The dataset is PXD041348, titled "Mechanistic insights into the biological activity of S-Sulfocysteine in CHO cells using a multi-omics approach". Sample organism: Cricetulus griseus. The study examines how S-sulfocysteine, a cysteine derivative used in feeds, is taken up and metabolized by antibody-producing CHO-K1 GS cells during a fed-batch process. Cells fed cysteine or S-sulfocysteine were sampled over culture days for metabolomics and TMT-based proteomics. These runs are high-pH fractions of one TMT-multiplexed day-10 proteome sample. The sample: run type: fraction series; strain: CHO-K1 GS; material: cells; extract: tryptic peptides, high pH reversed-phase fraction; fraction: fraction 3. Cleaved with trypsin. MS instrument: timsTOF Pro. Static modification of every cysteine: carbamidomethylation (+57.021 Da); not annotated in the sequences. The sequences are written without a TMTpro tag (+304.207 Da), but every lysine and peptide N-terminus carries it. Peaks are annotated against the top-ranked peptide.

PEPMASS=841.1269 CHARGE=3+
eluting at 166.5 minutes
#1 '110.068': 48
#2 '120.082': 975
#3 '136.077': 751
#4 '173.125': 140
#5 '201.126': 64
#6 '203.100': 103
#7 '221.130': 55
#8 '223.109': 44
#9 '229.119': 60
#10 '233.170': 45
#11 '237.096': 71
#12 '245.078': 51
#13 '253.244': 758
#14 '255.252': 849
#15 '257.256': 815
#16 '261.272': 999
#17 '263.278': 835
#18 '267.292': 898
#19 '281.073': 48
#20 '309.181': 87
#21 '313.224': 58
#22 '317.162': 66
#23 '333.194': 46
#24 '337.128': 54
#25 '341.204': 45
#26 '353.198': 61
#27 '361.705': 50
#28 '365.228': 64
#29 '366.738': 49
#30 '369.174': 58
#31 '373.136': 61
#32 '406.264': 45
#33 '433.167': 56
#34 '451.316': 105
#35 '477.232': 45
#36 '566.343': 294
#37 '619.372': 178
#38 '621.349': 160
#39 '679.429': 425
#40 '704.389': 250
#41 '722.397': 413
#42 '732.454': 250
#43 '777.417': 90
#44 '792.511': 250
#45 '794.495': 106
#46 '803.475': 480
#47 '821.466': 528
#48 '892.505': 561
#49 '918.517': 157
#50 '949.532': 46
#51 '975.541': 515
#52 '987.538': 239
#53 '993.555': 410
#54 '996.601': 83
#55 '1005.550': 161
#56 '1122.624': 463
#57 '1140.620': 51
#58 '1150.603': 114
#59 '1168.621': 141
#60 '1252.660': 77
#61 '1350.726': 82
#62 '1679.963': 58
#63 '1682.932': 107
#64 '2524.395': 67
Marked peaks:
| m/z | ion |
|---|---|
| 451.316 | y1 |
| 566.343 | y2 |
| 679.429 | y3 |
| 792.511 | y4 |
| 996.601 | y6 |
| 619.372 | b4 |
| 732.454 | b5 |
| 918.517 | b7 |
| 1005.550 | b8 |
| 1168.621 | b9 |
| 987.538 | b8-H2O |
| 1150.603 | b9-H2O |
| 1140.620 | a9 |
| 120.082 | Imm-F |
| 136.077 | Imm-Y |
Possible peptides:
1) LGGSLADSYLDEGFLLDK (prob. 0.99)
PTMs: only the fixed ones | Elemental formula: C102[13C]14H183N21[15N]4O36 | Monoisotopic mass: 2520.3609 Da | Precursor error: -0.8 ppm | Cleavages seen: 10 of 17 | Organism: Cricetulus griseus | Measured neutral mass: 2520.359 Da